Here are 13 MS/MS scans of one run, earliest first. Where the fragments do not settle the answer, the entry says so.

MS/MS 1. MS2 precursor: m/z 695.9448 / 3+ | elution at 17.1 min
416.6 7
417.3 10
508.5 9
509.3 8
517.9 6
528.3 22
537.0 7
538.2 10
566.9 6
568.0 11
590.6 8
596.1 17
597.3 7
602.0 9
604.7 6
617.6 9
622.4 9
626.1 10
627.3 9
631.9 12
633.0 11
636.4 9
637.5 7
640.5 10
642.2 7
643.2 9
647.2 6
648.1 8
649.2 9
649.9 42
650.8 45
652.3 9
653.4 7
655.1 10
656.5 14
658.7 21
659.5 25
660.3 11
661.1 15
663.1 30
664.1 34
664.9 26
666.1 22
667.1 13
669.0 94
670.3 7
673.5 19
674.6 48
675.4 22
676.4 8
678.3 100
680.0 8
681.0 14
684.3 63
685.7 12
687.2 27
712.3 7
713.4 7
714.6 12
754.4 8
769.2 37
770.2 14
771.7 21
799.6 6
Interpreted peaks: none made
Proposed peptide: none found
Measured neutral mass: 2084.813 Da

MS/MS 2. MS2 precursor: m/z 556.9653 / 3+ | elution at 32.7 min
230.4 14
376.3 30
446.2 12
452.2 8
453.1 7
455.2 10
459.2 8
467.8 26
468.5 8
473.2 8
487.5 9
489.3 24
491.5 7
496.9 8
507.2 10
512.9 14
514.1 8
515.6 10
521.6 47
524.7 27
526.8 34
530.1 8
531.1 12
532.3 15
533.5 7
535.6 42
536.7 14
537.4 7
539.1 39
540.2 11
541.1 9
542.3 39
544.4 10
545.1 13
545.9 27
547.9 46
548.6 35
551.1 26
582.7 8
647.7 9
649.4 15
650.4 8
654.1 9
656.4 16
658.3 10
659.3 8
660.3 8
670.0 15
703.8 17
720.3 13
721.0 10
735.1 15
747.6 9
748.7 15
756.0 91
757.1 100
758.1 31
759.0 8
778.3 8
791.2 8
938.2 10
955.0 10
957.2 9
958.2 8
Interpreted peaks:
376.3: y1
446.2: b6 2+
467.8: y5 2+
489.3: y2
532.3: y6 2+
551.1: precursor-H2O 3+
647.7: b9 2+
649.4: y3
650.4: y3 isotope
670.0: y9 2+
735.1: b5
778.3: y4
Proposed peptide: [+229.1629]-TMSGEREC[+57.0215]LK[+229.1629] (confidence 90%)
Mods: a TMT 6/10/11-plex tag on the N-terminus, carbamidomethylation on C8 and a TMT 6/10/11-plex tag on K10; Protein match: 26S proteasome non-ATPase regulatory subunit 2 (PSMD2, Q13200); Measured neutral mass: 1667.874 Da; Stretches of unproven order: M2-G4

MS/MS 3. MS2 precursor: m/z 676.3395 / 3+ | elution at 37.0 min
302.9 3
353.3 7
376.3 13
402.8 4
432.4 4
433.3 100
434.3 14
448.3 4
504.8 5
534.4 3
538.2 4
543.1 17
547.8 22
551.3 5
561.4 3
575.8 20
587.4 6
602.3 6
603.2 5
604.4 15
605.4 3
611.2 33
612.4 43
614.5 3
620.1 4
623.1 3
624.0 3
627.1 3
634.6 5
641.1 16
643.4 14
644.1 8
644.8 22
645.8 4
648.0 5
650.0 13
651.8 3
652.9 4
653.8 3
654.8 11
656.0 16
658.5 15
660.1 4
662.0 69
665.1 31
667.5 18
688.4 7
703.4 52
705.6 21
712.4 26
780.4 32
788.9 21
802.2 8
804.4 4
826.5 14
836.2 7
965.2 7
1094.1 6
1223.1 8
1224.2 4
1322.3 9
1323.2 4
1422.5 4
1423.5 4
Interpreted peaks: none made
Proposed peptide: no confident match
Measured neutral mass: 2025.997 Da

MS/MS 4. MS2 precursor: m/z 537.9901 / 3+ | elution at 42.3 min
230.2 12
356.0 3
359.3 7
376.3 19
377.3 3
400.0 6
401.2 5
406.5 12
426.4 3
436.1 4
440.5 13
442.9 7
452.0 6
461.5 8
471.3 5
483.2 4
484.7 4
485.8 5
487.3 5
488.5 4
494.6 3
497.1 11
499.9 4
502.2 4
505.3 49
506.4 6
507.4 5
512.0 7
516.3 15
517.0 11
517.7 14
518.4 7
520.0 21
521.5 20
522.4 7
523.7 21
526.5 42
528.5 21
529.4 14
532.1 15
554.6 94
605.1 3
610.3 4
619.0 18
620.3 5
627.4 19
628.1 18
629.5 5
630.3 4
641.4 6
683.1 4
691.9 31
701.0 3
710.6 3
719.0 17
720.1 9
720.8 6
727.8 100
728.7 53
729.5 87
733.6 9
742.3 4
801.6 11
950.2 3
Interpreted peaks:
376.3: y1
377.3: y1 isotope
440.5: b3 2+
487.3: y2-H2O
497.1: b4 2+
505.3: y2
506.4: y2 isotope
532.1: precursor-H2O 3+
554.6: b5 2+
619.0: b6 2+
620.3: y3
627.4: y6 2+
733.6: y4
Proposed peptide: [+229.1629]-EYK[+229.1629]IDEK[+229.1629] (confidence 90%)
Mods: a TMT 6/10/11-plex tag on the N-terminus, a TMT 6/10/11-plex tag on K3 and a TMT 6/10/11-plex tag on K7; Protein match: UV excision repair protein RAD23 homolog B (RAD23B, P54727); Measured neutral mass: 1610.948 Da; Stretches of unproven order: Y2-K3

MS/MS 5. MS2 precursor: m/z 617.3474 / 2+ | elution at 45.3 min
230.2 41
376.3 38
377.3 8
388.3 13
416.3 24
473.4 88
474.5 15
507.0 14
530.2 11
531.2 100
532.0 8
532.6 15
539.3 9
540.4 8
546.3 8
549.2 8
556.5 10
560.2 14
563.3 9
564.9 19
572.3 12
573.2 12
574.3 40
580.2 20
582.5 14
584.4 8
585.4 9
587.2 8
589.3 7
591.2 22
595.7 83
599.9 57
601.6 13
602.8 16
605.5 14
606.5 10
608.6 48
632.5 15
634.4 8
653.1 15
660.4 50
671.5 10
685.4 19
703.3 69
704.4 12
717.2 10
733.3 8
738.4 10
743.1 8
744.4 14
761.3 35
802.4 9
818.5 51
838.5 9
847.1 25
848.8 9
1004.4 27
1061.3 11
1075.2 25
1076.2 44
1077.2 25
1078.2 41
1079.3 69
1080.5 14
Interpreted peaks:
388.3: a1
416.3: b1
531.2: y4 or b2
574.3: a3
584.4: b3-H2O
608.6: precursor-H2O 2+
632.5: y5
685.4: b4-H2O or y6-H2O
703.3: y6 or b4
818.5: y7
Proposed peptide: [+229.1629]-WDATRSLR (confidence 40%); or [+229.1629]-DSQSNPK[+229.1629] (confidence 5%)
Measured neutral mass: 1232.680 Da

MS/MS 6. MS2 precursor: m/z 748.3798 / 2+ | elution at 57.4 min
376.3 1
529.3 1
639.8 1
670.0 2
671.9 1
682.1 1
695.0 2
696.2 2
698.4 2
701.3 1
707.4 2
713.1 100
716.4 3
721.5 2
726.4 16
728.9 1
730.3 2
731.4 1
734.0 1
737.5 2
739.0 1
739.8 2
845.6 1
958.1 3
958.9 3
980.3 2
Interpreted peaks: none made
Proposed peptide: not identified
Measured neutral mass: 1494.745 Da

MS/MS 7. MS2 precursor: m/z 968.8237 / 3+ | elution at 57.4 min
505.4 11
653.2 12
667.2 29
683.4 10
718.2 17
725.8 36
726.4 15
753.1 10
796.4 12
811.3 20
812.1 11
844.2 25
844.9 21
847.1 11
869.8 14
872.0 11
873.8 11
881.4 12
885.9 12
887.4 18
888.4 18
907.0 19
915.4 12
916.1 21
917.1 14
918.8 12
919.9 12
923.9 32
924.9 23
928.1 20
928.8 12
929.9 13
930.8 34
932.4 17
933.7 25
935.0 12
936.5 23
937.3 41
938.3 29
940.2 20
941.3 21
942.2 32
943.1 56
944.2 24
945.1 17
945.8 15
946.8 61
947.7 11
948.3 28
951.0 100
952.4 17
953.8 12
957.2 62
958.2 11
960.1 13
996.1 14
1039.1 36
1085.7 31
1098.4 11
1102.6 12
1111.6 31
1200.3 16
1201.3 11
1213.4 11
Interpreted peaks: none made
Proposed peptide: not identified
Measured neutral mass: 2903.449 Da

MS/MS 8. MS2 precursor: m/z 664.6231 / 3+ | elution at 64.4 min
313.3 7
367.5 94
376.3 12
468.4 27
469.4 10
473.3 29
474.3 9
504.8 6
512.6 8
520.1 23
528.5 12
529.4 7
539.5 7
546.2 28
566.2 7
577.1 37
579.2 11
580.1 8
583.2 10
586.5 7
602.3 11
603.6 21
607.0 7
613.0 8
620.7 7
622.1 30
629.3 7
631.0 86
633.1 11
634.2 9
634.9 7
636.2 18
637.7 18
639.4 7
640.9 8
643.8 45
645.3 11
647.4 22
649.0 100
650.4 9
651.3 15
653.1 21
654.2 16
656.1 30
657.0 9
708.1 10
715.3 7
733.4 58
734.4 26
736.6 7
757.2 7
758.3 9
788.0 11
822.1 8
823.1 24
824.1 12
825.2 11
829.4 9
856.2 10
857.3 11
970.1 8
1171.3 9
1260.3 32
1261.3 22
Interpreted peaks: none made
Proposed peptide: none found
Measured neutral mass: 1990.847 Da

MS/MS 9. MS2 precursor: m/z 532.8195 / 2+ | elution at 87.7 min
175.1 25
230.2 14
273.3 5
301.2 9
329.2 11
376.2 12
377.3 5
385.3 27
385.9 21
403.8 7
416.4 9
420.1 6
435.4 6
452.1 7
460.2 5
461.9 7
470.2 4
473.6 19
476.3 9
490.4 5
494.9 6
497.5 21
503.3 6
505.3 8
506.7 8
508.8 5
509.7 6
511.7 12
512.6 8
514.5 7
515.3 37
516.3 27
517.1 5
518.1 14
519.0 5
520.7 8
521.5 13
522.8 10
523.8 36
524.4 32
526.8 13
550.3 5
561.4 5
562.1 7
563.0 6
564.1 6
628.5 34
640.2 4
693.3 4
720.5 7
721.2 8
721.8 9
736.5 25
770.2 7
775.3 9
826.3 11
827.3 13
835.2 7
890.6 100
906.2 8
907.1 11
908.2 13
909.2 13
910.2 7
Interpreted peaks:
175.1: y1
301.2: a1
329.2: b1
416.4: b2
497.5: b3-H2O
515.3: b3
523.8: precursor-H2O 2+
550.3: y4
628.5: b4
736.5: y6
890.6: b6
Proposed peptide: [+229.1629]-VSVLFDR (confidence 70%)
Measured neutral mass: 1063.624 Da

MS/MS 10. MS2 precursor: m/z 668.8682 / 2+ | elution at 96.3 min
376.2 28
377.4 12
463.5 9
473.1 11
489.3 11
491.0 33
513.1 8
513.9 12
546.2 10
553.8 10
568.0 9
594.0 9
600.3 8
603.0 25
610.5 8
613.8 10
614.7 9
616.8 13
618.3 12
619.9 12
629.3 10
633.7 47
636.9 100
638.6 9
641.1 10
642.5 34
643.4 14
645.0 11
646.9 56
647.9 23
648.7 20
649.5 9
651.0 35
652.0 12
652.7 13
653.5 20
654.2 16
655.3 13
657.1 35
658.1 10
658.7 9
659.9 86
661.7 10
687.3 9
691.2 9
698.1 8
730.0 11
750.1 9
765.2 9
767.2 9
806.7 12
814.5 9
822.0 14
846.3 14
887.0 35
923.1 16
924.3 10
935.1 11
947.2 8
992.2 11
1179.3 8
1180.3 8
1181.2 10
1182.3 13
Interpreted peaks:
473.1: b2-H2O
491.0: b2
659.9: precursor-H2O 2+
691.2: b4
846.3: y8
935.1: b6
947.2: y9
992.2: b7
Proposed peptide: [+229.1629]-C[+57.0215]TSLMLGLGR (confidence 50%)
Measured neutral mass: 1335.722 Da

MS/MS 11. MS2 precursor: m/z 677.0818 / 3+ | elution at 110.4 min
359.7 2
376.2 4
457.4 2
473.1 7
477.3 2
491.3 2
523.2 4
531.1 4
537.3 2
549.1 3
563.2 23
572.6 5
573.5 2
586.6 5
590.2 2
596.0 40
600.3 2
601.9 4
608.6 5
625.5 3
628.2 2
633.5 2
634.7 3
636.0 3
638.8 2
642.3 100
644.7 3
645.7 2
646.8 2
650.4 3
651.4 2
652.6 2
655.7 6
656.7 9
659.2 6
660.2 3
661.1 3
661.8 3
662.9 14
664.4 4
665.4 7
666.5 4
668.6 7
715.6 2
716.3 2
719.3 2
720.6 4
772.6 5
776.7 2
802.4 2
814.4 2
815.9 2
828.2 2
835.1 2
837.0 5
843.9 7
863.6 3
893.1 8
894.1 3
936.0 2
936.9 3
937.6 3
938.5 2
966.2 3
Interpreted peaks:
563.2: b9 3+
596.0: b10 3+
656.7: y10 2+
Proposed peptide: [+229.1629]-MK[+229.1629]PEVTALK[+229.1629]VPE (confidence 60%)
Measured neutral mass: 2028.224 Da

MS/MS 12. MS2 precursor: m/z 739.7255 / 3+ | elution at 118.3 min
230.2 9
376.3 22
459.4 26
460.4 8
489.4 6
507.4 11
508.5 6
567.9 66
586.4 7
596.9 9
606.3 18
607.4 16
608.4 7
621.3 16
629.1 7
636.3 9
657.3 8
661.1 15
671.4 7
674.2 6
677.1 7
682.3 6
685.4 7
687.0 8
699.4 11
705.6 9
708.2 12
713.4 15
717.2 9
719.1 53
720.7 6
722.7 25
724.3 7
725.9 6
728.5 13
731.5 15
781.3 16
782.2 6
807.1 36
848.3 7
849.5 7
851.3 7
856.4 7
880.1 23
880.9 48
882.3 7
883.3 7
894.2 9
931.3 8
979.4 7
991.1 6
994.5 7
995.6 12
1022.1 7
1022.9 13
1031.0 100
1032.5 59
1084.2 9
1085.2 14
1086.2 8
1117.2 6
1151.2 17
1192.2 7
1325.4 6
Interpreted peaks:
230.2: b3 2+
376.3: y1
459.4: b3
460.4: b3 isotope
507.4: y2
606.3: b4 or y3
685.4: b10 2+
880.1: y12 2+
Proposed peptide: [+229.1629]-GGDFLYSDREIEVMK[+229.1629] (confidence 70%)
Measured neutral mass: 2216.155 Da

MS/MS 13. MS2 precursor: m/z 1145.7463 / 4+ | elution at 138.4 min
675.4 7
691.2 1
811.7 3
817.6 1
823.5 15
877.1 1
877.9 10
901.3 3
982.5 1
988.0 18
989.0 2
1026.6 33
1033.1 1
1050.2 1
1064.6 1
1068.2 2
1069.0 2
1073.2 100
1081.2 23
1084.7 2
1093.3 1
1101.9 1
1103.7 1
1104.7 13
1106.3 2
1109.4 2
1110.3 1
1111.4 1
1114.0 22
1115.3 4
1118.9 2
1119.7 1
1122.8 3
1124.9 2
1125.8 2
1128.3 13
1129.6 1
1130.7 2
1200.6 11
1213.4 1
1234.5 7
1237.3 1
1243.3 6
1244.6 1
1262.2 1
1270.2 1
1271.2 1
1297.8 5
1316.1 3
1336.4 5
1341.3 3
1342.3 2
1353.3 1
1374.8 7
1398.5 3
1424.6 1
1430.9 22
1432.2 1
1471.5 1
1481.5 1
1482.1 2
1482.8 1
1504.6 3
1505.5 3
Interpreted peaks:
823.5: y19 3+
877.9: y20 3+
901.3: y21 3+
988.0: y23 3+
1084.7: y16 2+
1128.3: y27 3+
1504.6: b13
1505.5: b13 isotope
Proposed peptide: [+42.0106]-SYPADDYESEAAYDPYAYPSDYDMHTGDPK[+229.1629]QDLAYER (confidence 50%)
Measured neutral mass: 4578.956 Da

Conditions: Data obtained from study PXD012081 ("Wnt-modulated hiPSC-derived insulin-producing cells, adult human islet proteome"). organism=Homo sapiens. Cells and islets lysed, FASP digestion, TMT 11-plex labelling, offline basic pH reversed-phase fractionation into 12 fractions; nanoLC (Accucore C18, 2.5 h gradient) on Orbitrap Fusion with multi-notch SPS-MS3 quantification. Experimental condition: run type: fraction series; material: hiPSC-derived pancreatic endocrine cells and adult pancreatic islets (mixed in TMT pool); extract: basic pH reversed-phase peptide fraction. Proteins were cut into peptides with trypsin. Instrument used: Orbitrap Fusion. Fragmentation used: CID. MS2 resolution: low (0.5 m/z tolerance).